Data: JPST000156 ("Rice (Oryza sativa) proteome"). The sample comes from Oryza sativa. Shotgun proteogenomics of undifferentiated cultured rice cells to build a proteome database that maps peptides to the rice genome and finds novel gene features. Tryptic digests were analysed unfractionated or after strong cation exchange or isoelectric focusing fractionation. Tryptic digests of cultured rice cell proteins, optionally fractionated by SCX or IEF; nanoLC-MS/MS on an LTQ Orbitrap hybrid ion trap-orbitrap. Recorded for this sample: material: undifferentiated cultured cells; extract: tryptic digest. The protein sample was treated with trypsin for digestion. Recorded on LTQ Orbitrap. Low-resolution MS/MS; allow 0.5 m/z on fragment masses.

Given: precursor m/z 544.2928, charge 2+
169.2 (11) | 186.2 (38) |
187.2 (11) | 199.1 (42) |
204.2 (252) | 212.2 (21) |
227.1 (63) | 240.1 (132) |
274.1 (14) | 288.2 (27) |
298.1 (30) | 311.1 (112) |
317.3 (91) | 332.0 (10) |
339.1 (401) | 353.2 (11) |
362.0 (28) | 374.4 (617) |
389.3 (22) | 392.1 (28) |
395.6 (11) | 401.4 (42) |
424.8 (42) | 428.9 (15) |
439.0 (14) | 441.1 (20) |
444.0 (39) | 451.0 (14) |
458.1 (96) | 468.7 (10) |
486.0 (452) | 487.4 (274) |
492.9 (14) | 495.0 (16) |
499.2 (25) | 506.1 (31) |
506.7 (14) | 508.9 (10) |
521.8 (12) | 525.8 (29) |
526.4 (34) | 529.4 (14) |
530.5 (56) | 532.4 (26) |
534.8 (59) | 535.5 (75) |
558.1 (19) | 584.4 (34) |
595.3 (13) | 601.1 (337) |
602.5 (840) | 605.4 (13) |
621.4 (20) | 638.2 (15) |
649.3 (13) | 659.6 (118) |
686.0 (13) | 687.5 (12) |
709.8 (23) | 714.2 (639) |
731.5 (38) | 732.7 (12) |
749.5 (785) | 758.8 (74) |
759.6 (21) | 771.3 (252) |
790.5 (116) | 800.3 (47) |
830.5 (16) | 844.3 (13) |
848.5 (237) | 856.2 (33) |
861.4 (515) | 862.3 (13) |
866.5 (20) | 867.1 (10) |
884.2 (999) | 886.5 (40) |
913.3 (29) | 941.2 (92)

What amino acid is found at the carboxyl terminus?
Lysine (K).

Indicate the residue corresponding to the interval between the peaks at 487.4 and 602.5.
Here the gap is 115.1, a match for aspartate (D) with its residue mass of 115.0.

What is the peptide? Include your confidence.
1. [-17.0265]-QQVFDLGIGK (confidence 99%)

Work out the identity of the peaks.
y2-H2O: 186.2
y2: 204.2
a2: 212.2
b2: 240.1
a3: 311.1
y3: 317.3
b3: 339.1
y4: 374.4
y8++: 424.8
a4: 458.1
b4: 486.0
y5: 487.4
b5: 601.1
y6: 602.5
b6: 714.2
y7-H2O: 731.5
y7: 749.5
b7: 771.3
y8: 848.5
b8: 884.2
b9: 941.2